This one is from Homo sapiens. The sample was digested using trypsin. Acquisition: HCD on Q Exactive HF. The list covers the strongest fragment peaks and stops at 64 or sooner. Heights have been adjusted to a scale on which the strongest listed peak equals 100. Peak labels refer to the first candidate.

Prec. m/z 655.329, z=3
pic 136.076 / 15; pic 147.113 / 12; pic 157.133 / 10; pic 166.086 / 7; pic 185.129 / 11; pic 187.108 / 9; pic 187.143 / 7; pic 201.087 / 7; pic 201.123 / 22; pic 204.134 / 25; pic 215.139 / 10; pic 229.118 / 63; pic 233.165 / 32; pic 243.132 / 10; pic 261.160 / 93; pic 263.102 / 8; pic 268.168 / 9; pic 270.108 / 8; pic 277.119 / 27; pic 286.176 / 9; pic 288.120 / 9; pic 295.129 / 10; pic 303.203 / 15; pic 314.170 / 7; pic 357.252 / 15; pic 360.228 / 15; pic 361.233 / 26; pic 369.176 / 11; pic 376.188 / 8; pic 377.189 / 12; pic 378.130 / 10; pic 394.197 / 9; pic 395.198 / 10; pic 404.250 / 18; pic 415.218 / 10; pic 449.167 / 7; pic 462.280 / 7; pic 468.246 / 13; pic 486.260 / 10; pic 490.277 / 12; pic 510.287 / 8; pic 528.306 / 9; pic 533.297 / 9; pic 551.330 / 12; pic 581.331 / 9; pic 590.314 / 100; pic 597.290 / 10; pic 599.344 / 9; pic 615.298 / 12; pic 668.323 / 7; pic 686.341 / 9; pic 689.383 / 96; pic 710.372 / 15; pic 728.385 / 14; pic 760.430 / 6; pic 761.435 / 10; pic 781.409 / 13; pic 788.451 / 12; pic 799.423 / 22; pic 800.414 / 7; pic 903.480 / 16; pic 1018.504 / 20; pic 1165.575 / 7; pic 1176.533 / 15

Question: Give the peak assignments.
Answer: 147.11 = y1; 204.13 = y2; 303.20 = y3; 404.25 = y4; 533.30 = y5; 590.31 = y6; 689.38 = y7; 788.45 = y8; 903.48 = y9; 1018.50 = y10; 1165.58 = y11; 185.13 = b2; 286.18 = b3; 528.31 = b5; 599.34 = b6; 728.39 = b7; 799.42 = b8; 1176.53 = b11; 187.11 = y2-NH3; 268.17 = b3-H2O; 510.29 = b5-H2O; 581.33 = b6-H2O; 710.37 = b7-H2O; 781.41 = b8-H2O; 157.13 = a2; 187.14 = int TL-CO; 201.09 = int EA; 201.12 = int TV; 215.14 = int TL; 243.13 = int LE; 263.10 = int FD; 270.11 = int GET-H2O; 288.12 = int GET; 314.17 = int LEA; 378.13 = int FDD; 415.22 = int ATLE; 449.17 = int AFDD

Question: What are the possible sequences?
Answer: IATLEAEAFDDVVGETVGK
Confidence: high